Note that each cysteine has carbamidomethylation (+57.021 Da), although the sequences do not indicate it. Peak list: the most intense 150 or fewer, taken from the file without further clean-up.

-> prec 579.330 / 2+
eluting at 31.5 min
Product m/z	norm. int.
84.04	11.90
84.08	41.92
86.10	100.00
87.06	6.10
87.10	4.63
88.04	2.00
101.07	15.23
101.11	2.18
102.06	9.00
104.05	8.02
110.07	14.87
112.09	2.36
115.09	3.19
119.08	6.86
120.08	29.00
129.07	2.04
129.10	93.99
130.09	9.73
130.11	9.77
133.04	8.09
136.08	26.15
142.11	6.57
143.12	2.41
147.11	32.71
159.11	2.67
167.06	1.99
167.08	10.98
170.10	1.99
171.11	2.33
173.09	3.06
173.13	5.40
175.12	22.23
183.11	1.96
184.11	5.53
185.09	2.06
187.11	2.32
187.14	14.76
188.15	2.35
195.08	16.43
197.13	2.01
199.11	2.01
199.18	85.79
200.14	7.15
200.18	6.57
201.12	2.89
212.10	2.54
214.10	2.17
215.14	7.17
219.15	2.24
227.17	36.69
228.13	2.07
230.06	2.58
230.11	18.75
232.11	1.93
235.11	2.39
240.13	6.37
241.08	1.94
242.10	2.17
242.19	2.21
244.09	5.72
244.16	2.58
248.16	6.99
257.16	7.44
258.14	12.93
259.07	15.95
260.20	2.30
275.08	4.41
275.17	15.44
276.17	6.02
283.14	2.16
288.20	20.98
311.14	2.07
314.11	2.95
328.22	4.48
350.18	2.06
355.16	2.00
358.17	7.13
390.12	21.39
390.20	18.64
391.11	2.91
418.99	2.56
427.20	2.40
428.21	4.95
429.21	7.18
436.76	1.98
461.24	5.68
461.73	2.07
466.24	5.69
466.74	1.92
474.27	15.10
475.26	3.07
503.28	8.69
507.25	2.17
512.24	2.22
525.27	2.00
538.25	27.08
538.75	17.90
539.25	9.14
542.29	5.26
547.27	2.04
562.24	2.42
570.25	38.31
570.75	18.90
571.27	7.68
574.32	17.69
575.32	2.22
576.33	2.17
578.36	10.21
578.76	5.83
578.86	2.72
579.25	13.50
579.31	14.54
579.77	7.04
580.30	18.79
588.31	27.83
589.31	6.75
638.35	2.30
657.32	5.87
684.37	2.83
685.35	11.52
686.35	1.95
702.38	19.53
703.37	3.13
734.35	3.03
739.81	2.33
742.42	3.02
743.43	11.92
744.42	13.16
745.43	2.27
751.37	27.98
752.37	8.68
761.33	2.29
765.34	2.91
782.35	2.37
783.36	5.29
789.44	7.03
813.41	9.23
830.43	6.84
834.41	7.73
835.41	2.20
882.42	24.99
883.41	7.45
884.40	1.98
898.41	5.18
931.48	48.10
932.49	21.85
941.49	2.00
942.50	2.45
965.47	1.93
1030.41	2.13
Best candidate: LITQQAIDQK
Confidence: confident
Mods: none; Molecular formula: C50H88N14O17; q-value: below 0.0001; Observed mass: 1156.645 Da; Residues the ladder does not order: none
Labelled peaks: 84.04: immonium Q-NH3, 84.08: immonium K-NH3, 86.10: immonium L/I, 87.10: immonium L/I 13C, 88.04: immonium D, 101.07: immonium Q, 101.11: immonium K, 129.10: y1-H2O, 130.09: y1-NH3, 130.11: y1-H2O 13C, 147.11: y1, 199.18: a2, 200.18: a2 13C, 227.17: b2, 257.16: y2-H2O, 258.14: y2-NH3, 275.17: y2, 328.22: b3, 358.17: internal TQQ, 390.20: y3, 428.21: internal QAID, 429.21: internal TQQA, 466.24: y8++, 503.28: y4, 574.32: y5, 575.32: y5 13C, 638.35: b6-NH3, 684.37: y6-H2O, 685.35: y6-NH3, 686.35: y6-NH3 13C, 702.38: y6, 813.41: y7-NH3, 830.43: y7, 931.48: y8, 932.49: y8 13C
Apparently also in the isolation window: QM(ox)MYNGELR (2+, m/z 579.26): 175.12: y1, 288.20: y2, 474.27: y4, 588.31: y5, 751.37: y6, 882.42: y7

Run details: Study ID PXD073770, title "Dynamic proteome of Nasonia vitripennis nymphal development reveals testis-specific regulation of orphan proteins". The sample under study is from Nasonia vitripennis. Tissues crushed in liquid nitrogen, lysed in PBS with 0.1% SDS and protease inhibitors; 15 µg short-run SDS-PAGE, single band in-gel reduced, alkylated, trypsin-digested; label-free nanoLC-MS/MS on Q Exactive HF. Protease for the digest: trypsin. Instrument: Q Exactive HF.